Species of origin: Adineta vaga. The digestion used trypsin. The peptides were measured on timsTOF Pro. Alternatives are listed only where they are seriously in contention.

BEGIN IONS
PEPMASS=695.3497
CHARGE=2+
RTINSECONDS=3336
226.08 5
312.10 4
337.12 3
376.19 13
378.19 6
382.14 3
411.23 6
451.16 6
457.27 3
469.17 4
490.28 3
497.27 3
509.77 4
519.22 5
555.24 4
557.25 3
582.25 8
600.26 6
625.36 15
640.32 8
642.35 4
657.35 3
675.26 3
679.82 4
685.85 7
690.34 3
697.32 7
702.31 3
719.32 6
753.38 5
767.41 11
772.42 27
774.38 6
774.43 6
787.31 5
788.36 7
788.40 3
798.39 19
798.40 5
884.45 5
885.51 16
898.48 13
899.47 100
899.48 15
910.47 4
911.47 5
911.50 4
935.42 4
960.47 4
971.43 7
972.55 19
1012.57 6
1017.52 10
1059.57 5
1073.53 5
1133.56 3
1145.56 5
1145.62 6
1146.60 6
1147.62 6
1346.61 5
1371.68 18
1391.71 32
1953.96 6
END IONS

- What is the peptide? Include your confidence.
  ENSSSLFTITYK (0.99)

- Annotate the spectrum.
  y3	411.23
y5	625.36
y6	772.42
y7	885.51
y8	972.55
y9	1059.57
y10	1146.60
b2-H2O	226.08
b6-H2O	600.26

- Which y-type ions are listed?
  y3, y5, y6, y7, y8, y9 and y10.

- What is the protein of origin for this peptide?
  Uncharacterized protein (EDS130_LOCUS2889, A0A814EZJ2, Adineta ricciae), residues 892 to 903; it is shared, with other genes numbering 1.

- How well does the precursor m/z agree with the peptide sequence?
  theoretical_mz=695.3485; error=+1.8 ppm.